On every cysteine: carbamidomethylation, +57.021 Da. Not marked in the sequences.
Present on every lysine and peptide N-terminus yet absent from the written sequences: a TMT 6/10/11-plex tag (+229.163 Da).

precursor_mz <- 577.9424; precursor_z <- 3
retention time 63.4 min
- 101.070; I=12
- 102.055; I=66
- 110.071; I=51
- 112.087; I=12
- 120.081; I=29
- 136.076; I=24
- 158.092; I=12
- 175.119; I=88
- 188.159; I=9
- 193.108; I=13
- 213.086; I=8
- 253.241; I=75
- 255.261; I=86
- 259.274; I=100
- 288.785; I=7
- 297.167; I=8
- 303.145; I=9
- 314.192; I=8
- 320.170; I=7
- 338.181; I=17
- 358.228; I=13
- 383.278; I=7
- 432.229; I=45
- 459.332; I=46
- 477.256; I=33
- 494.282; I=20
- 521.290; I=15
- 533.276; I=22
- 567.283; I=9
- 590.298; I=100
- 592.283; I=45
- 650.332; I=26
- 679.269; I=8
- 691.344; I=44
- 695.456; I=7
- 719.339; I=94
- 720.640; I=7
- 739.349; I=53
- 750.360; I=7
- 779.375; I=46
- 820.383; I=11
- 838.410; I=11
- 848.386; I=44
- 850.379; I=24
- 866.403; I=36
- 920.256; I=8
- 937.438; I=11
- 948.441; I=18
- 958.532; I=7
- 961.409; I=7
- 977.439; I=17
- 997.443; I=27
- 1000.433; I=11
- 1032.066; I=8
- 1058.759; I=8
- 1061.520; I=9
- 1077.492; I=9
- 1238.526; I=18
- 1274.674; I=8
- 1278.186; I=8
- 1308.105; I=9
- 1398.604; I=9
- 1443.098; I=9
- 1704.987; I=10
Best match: SDTGEEQFDYRR - confident
Modified residues: only the fixed ones; Mass error: -0.5 ppm; Explained intensity: 48%; Observed mass: 1730.805 Da
Annotated peaks:
- 101.070; I=12 = Q immonium
- 102.055; I=66 = E immonium
- 110.071; I=51 = unknown
- 112.087; I=12 = R-NH3 immonium
- 120.081; I=29 = F immonium
- 136.076; I=24 = Y immonium
- 158.092; I=12 = y(1)-NH3
- 175.119; I=88 = y(1)
- 188.159; I=9 = unknown
- 193.108; I=13 = unknown
- 213.086; I=8 = unknown
- 253.241; I=75 = unknown
- 255.261; I=86 = unknown
- 259.274; I=100 = unknown
- 288.785; I=7 = unknown
- 297.167; I=8 = unknown
- 303.145; I=9 = unknown
- 314.192; I=8 = y(2)-NH3
- 320.170; I=7 = unknown
- 338.181; I=17 = unknown
- 358.228; I=13 = unknown
- 383.278; I=7 = unknown
- 432.229; I=45 = b(2)
- 459.332; I=46 = unknown
- 477.256; I=33 = y(3)-NH3
- 494.282; I=20 = y(3)
- 521.290; I=15 = unknown
- 533.276; I=22 = b(3)
- 567.283; I=9 = unknown
- 590.298; I=100 = b(4)
- 592.283; I=45 = y(4)-NH3
- 650.332; I=26 = unknown
- 679.269; I=8 = unknown
- 691.344; I=44 = a(5)
- 695.456; I=7 = unknown
- 719.339; I=94 = b(5)
- 720.640; I=7 = unknown
- 739.349; I=53 = y(5)-NH3
- 750.360; I=7 = unknown
- 779.375; I=46 = unknown
- 820.383; I=11 = a(6)
- 838.410; I=11 = unknown
- 848.386; I=44 = b(6)
- 850.379; I=24 = unknown
- 866.403; I=36 = unknown
- 920.256; I=8 = unknown
- 937.438; I=11 = unknown
- 948.441; I=18 = unknown
- 958.532; I=7 = unknown
- 961.409; I=7 = unknown
- 977.439; I=17 = unknown
- 997.443; I=27 = unknown
- 1000.433; I=11 = unknown
- 1032.066; I=8 = unknown
- 1058.759; I=8 = unknown
- 1061.520; I=9 = unknown
- 1077.492; I=9 = unknown
- 1238.526; I=18 = b(9)
- 1274.674; I=8 = unknown
- 1278.186; I=8 = unknown
- 1308.105; I=9 = unknown
- 1398.604; I=9 = unknown
- 1443.098; I=9 = unknown
- 1704.987; I=10 = unknown
Looks chimeric with: QYEESAHMAQEEKDR/4 at m/z 578.04, with 521.29 [b(2)]; 650.33 [b(3)]; 779.38 [b(4)]; 866.40 [b(5)]; 937.44 [b(6)]

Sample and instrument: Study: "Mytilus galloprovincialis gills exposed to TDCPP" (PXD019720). The sample comes from Mytilus galloprovincialis. Experimental condition: run type: fraction series; material: gills; mixed conditions: control, solvent control (acetone) and TDCPP 10 µg/L at 7 and 28 days; extract: high pH reversed-phase peptide fraction; fraction: fraction 1. For digestion, trypsin was used. Acquisition was done on LTQ Orbitrap Elite.